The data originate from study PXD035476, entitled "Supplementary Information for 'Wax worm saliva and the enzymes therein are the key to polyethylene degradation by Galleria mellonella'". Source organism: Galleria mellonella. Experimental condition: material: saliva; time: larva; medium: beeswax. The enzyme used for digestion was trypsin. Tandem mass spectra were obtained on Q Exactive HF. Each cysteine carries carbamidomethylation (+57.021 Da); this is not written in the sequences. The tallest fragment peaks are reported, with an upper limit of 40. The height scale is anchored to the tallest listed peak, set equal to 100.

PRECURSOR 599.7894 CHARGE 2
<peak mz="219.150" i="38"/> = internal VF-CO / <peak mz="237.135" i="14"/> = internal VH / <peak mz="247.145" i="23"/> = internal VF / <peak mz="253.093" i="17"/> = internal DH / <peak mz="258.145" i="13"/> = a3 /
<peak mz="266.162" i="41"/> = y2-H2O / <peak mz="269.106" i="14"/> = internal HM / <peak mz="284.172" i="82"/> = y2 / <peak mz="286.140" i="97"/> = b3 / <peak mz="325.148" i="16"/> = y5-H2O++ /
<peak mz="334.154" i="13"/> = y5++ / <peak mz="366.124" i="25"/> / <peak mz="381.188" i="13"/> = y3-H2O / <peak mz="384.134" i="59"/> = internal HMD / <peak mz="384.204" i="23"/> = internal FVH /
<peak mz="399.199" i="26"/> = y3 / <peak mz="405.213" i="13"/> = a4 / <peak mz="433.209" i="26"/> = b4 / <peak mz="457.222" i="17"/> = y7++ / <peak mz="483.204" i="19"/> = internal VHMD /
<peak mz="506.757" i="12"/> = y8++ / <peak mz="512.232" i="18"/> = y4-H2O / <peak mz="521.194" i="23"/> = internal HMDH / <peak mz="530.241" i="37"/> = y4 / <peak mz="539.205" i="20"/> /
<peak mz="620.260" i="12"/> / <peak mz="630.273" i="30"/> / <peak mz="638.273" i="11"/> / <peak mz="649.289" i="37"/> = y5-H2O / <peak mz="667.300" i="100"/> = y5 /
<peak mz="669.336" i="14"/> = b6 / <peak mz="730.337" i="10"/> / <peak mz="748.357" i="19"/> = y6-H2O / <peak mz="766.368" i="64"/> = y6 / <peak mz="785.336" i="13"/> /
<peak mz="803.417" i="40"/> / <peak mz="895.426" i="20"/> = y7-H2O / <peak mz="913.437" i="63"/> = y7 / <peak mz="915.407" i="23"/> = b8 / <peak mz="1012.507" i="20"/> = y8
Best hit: GEVFVHMDHK, near certain
Mods: none | Molecular formula: C53H79N15O15S | Calculated monoisotopic mass: 1197.5601 Da | Precursor mass error: +3.5 ppm | Backbone bonds with an ion: 7 of 9 | Species: Galleria mellonella